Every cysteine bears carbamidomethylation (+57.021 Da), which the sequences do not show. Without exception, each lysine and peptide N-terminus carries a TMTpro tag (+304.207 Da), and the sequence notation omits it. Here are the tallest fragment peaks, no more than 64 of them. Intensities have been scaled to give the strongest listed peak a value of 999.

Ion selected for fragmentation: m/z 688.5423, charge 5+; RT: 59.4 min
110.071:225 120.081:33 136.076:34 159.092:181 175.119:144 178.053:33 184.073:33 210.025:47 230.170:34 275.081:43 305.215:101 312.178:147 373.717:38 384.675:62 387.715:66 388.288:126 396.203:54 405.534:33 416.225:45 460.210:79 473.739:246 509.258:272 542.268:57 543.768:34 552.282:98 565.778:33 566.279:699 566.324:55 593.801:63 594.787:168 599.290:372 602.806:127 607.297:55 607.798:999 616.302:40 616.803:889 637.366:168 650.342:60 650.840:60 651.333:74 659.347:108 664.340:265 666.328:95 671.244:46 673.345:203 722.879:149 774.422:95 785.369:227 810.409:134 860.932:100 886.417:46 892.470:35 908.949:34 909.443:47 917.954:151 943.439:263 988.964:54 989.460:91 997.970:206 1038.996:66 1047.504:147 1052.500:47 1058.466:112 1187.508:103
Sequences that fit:
* FNAHGDANTIVCNTKEDGTWGTEHR (99%)
Calculated mass: 3437.6668 Da
Mass error: +2.4 ppm
Share of listed intensity explained: 82%
Cleavages seen: 22 of 24
Taxon: Mus musculus
Neutral mass: 3437.675 Da
Annotated peaks: {"H immonium": 110.071, "F immonium": 120.081, "W immonium": 159.092, "y1": 175.119, "CN internal": 275.081, "tag ion": 305.215, "y2": 312.178, "y6-NH3²⁺": 384.675, "b4²⁺": 387.715, "b5²⁺": 416.225, "b6²⁺": 473.739, "b7²⁺": 509.258, "y4": 542.268, "b8²⁺": 566.279, "b2": 566.324, "y5": 599.290, "b9-H2O²⁺": 607.798, "b9²⁺": 616.803, "b3": 637.366, "b10-H2O²⁺": 664.340, "b10²⁺": 673.345, "b11²⁺": 722.879, "b4": 774.422, "y6": 785.369, "y11²⁺": 810.409, "y12²⁺": 860.932, "y7": 886.417, "y13-H2O²⁺": 908.949, "y13-NH3²⁺": 909.443, "y13²⁺": 917.954, "y8": 943.439, "y14-H2O²⁺": 988.964, "y14-NH3²⁺": 989.460, "y14²⁺": 997.970, "y15-NH3²⁺": 1038.996, "y15²⁺": 1047.504, "y9": 1058.466, "y10": 1187.508}

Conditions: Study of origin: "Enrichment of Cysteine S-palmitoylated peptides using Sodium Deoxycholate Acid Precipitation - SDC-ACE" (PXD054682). Species in the dataset: Acyrthosiphon pisum and Mus musculus. The sample: material: tissue membrane protein fraction (pooled TMT mix of six tissues); tmt channels: kidney, heart, brain, liver, brown adipose tissue, white adipose tissue (2 replicates each), tissue mixture; extract: SDC-ACE enriched de-palmitoylated peptides; method: TMTpro labelling, high pH RP fractionation, Orbitrap Exploris 480, HCD; fraction: high pH fraction 05. Digestion was done with trypsin. Fragment ions were generated by HCD.